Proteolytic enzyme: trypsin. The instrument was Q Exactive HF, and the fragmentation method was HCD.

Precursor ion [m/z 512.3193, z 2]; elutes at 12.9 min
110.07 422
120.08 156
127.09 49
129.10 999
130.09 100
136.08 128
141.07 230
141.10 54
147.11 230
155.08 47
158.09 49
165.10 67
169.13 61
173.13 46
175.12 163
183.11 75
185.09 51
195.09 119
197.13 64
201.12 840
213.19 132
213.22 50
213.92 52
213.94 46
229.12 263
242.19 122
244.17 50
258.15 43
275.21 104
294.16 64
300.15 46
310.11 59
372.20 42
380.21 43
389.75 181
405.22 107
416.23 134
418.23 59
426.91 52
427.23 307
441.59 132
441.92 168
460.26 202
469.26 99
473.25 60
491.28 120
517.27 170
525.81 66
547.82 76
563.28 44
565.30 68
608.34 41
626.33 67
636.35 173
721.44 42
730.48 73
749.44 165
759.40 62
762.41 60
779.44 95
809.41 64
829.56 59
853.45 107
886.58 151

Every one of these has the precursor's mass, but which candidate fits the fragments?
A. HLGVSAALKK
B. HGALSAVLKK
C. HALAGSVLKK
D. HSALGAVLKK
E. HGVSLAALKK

Answer: E, HGVSLAALKK.

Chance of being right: 0.99
Ion assignments:
mz,ion
147.11,y1
275.21,y2
730.48,y7
829.56,y8
886.58,y9
195.09,b2
294.16,b3
565.30,b6
636.35,b7
749.44,b8
129.10,y1-18
130.09,y1-17
721.44,a8
110.07,imm(H)